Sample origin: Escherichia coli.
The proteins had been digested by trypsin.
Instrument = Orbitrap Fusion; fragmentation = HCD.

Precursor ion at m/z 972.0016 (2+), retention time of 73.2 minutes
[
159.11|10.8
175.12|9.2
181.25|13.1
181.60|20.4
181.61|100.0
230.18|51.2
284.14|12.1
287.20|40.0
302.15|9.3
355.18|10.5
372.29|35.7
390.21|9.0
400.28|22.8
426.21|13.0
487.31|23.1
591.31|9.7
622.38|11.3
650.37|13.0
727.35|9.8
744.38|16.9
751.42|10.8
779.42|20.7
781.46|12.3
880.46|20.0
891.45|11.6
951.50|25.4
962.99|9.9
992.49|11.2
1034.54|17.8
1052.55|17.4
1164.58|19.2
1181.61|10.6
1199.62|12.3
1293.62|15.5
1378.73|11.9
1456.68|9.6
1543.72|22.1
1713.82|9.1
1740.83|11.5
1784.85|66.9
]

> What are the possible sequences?
1. (tmt)-GISYETATFPWAASGR (almost certain)

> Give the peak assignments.
y1 175.12
internal PW 284.14
y3-NH3 302.15
internal PWA 355.18
a2 372.29
y4 390.21
b2 400.28
internal PWAA 426.21
b3 487.31
b4 650.37
y7-NH3 727.35
y7 744.38
a5 751.42
b5 779.42
b6 880.46
y8 891.45
b7 951.50
precursor-H2O++ 962.99
y9 992.49
b8-H2O 1034.54
b8 1052.55
y11 1164.58
b9-H2O 1181.61
b9 1199.62
y12 1293.62
y13 1456.68
y14 1543.72

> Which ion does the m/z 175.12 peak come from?
The peak at m/z 175.12 belongs to y1, i.e. the last residue (R), charge 1+.

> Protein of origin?
Dihydrolipoyl dehydrogenase (lpdA, P0A9P2), residues 371 to 386.

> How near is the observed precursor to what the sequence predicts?
The computed m/z is 971.9967; the error is therefore +5.1 ppm.

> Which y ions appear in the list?
y1, y4, y7, y8, y9, y11, y12, y13 and y14.